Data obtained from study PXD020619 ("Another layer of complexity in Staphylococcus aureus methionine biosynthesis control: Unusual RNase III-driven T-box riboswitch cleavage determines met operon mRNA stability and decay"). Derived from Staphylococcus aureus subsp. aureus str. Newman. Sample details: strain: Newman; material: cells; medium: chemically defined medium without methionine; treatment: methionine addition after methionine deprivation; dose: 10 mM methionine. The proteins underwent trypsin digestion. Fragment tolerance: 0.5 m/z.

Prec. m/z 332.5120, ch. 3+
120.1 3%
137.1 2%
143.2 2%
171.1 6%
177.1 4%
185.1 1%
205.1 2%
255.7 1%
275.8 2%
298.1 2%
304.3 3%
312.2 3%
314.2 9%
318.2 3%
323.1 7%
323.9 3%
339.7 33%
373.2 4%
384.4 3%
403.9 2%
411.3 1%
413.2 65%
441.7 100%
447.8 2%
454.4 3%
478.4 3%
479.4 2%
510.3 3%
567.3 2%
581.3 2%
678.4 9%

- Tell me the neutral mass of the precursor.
  From (m/z − 1.00728) × 3 we get 994.514 Da.

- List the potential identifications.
  LGFPAHMSK[Label:13C(6)15N(2)]
Probability: 0.99

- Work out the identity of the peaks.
  120.1 imm. F, 171.1 b2, 312.2 b6^2, 318.2 b3, 339.7 y6^2, 373.2 y3, 413.2 y7^2, 441.7 y8^2, 510.3 y4, 581.3 y5, 678.4 y6

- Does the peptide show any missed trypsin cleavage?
  None present.

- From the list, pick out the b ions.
  b2, b3 and b6.